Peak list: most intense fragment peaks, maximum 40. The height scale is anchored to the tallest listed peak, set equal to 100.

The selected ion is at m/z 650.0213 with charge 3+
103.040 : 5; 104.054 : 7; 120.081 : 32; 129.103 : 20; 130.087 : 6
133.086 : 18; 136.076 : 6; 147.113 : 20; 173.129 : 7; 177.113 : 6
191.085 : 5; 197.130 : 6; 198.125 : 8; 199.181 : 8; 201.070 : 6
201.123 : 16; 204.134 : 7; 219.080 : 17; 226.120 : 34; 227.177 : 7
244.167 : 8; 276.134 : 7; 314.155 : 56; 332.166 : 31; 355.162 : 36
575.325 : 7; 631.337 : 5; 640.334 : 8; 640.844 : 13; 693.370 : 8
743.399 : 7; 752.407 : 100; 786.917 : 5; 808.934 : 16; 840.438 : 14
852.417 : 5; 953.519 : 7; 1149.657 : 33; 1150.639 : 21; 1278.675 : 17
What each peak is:
752.407: y13++
314.155: b3-H2O
355.162: internal PQE
226.120: internal PQ
1149.657: y10
120.081: imm. F
332.166: b3
129.103: y1-H2O
147.113: y1
219.080: b2
1278.675: y11
808.934: y14++
201.123: internal SI
840.438: y7
693.370: y6
198.125: internal PQ-CO
199.181: internal II-CO
104.054: imm. M
743.399: y13-H2O++
227.177: internal II
575.325: y10++
953.519: y8
173.129: internal SI-CO
130.087: y1-NH3
197.130: internal PV
201.070: b2-H2O
631.337: y11-NH3++
191.085: a2
Sequences that fit: {"MSIIPQEPVLFTGTMRK": "secure"}
Mods: none
Chemical formula: C87H146N22O24S2
Backbone bonds with an ion: 9 of 16
Protein: ATP-binding cassette sub-family C member 4 (ABCC4, O15439)
Residues: 1117-1133
Order not shown by the fragments: M1-S2, P5-Q6, P8-V9, T12-R16

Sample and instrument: The sample derives from Homo sapiens. Sample details: material: colorectal tissue, microdissected cells (FFPE); clinical group: cancer. Digestion protease: trypsin. Ions fragmented via HCD.